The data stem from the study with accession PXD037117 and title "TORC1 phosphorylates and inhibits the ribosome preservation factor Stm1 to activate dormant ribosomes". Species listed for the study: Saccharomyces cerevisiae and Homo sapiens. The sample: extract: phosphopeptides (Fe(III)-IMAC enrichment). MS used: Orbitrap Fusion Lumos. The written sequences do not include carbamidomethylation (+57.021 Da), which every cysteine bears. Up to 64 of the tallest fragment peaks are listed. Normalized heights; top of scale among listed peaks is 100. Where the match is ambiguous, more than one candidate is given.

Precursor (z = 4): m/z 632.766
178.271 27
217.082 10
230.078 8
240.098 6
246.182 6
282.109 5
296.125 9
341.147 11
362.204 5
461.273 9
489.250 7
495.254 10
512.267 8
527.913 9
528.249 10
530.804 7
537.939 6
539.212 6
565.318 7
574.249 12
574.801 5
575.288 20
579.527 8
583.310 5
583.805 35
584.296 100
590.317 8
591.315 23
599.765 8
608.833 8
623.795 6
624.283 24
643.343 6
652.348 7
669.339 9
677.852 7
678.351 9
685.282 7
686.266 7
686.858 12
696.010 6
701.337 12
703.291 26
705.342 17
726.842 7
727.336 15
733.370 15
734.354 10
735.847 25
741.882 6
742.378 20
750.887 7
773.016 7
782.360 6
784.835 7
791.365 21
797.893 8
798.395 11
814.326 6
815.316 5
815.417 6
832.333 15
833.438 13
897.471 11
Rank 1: NDKSEEEQS[Phospho]SSS[Phospho]VKKDETNVK
Assignment confidence: likely
Other possibilities: NDKSEEEQS[Phospho]SS[Phospho]SVKKDETNVK, long shot; NDKSEEEQSS[Phospho]SS[Phospho]VKKDETNVK, long shot
Measured neutral mass: 2527.035 Da
Ion assignments, assuming the first:
b6	703.291
y13-H3PO4++	735.847
y6	705.342
b7	832.333
y7	833.438
y12++	701.337
b5	574.249
b3-NH3	341.147
y4	461.273
y11-H3PO4++	608.833
y5	590.317
b2	230.078
y10-H3PO4++	565.318
y12-H3PO4++	652.348
y13++	784.835
b6-H2O	685.282
b6-NH3	686.266
y9++	530.804
b7-H2O	814.326
y2	246.182
b7-H2O iso1	815.316